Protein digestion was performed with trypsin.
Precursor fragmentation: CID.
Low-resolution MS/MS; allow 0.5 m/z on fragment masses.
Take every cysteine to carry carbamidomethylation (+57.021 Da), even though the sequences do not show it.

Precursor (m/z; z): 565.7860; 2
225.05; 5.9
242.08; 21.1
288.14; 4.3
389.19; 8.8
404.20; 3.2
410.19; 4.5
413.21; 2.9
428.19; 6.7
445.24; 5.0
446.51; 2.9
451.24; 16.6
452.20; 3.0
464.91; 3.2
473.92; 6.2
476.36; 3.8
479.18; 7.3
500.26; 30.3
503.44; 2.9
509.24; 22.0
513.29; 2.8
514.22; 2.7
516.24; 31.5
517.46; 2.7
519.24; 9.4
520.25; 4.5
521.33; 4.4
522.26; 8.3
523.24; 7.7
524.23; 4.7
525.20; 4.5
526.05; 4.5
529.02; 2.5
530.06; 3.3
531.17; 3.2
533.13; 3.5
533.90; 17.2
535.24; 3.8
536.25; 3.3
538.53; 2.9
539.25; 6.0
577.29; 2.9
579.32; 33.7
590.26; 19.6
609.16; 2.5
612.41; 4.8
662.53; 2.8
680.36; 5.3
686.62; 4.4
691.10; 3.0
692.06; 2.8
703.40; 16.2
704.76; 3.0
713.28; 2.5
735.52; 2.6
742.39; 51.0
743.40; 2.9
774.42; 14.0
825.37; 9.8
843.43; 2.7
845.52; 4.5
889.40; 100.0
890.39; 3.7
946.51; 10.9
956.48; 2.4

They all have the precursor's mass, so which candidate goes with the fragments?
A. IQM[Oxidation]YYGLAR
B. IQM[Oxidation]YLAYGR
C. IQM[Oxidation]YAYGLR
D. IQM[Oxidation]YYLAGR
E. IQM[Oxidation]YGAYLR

E, sequence IQM[Oxidation]YGAYLR. Count the b and y ions that match: 8 for A, 8 for B, 10 for C, 8 for D and 14 for E.

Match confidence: 99%
Assignments:
  889.40 y7
  742.39 y6
  579.32 y5
  509.24 y8^2
  242.08 b2
  451.24 y3
  825.37 b7-H2O
  389.19 b3
  522.26 y4
  225.05 b2-NH3
  680.36 b6
  445.24 y7^2
  288.14 y2
  535.24 b4-NH3
  890.39 y7 iso1
  452.20 y3 iso1
  743.40 y6 iso1
  843.43 b7
  609.16 b5
  956.48 b8